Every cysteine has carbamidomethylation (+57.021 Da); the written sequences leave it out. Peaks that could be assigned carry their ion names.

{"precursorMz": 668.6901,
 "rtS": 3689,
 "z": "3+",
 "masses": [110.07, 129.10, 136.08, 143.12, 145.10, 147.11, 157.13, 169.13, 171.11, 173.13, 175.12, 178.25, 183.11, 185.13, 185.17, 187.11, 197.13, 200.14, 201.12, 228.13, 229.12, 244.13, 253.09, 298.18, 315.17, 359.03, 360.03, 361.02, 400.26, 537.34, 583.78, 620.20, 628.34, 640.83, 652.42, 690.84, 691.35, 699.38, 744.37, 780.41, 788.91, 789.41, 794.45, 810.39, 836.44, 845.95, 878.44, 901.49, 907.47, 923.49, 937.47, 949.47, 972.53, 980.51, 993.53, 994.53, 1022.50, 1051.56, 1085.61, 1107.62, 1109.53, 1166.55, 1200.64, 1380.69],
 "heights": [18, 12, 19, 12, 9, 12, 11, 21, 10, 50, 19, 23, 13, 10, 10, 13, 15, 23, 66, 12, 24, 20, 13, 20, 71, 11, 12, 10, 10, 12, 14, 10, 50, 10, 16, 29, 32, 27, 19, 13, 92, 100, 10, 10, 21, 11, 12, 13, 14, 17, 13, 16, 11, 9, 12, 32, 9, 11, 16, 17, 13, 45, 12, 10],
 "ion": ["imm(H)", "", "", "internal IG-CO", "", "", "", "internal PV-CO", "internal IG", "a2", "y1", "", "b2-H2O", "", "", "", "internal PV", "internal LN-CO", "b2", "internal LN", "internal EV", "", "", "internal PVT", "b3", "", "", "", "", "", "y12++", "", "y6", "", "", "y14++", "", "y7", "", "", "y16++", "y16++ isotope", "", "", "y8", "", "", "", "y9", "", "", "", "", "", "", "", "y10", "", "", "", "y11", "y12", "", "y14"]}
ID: SLNIPVTIGSDAHAPGEVAR (confidence 99%)
Modified residues: none; Elemental formula: C86H142N26O29; Error: +2.4 ppm; Explained intensity: 60%; Backbone bonds with an ion: 12 of 19; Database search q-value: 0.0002; Specificity: one end was not made by the enzyme; Stretches of unproven order: S1-L2, P5-V6, T7-I8, P15-A19

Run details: The material is from Moorella thermoacetica ATCC 39073. Sample conditions: strain: ATCC 39073. Enzyme used for proteolysis: trypsin. The instrument was Orbitrap Fusion Lumos, and the fragmentation method was HCD.